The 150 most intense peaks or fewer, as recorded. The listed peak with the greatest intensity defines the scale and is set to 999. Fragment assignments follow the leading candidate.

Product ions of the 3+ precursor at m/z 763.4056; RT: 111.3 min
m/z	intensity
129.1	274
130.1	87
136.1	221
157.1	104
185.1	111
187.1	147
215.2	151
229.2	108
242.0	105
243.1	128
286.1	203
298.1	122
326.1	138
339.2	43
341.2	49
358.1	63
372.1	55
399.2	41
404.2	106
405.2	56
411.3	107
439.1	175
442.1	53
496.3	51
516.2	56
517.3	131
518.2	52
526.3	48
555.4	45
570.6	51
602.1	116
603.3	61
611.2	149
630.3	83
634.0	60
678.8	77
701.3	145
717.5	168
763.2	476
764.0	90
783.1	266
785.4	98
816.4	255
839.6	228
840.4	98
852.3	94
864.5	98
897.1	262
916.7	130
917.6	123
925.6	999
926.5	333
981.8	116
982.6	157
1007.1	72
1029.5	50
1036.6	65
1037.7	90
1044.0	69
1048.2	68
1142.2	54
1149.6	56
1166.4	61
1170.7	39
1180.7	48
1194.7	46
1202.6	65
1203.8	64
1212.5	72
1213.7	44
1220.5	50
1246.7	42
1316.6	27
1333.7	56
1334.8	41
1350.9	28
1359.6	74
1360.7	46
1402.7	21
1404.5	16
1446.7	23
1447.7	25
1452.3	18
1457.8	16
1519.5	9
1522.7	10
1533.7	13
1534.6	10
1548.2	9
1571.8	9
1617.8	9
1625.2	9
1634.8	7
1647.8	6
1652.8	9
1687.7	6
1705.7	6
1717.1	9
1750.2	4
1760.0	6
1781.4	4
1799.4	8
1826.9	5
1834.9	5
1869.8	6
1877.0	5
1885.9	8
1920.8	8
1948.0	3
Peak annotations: y3 404.2, y4 517.3, y5 630.3, y6 701.3, y7 816.4, y12++ 717.5, y13++ 783.1, y14++ 839.6, y15++ 897.1, y16++ 925.6, y17++ 981.8, b3 326.1, b4 439.1, b5 496.3, b6 611.2, b11 1212.5, b12 1359.6, b18++ 1007.1, y1-H2O 129.1, b14-H2O++ 785.4, a3 298.1, y4 isotope 518.2, b11 isotope 1213.7, b12 isotope 1360.7
What it could be:
* [Gln->pyro-Glu]-QDVLGDLMSRNFIDAIIKEK - 0.99
PTMs: cyclisation to pyroglutamate on the N-terminus
Chemical formula: C101H166N26O32S
Monoisotopic mass: 2287.1882 Da
Error: +2.9 ppm
Share of listed intensity explained: 44%
Neutral mass: 2287.195 Da
Order not fixed by the main ion series: Q1-V3, S9-N11, E19-K20

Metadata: The protease used was trypsin. Setup: Orbitrap Fusion, HCD. Fragments were measured at unit resolution, so match them within 0.5 m/z.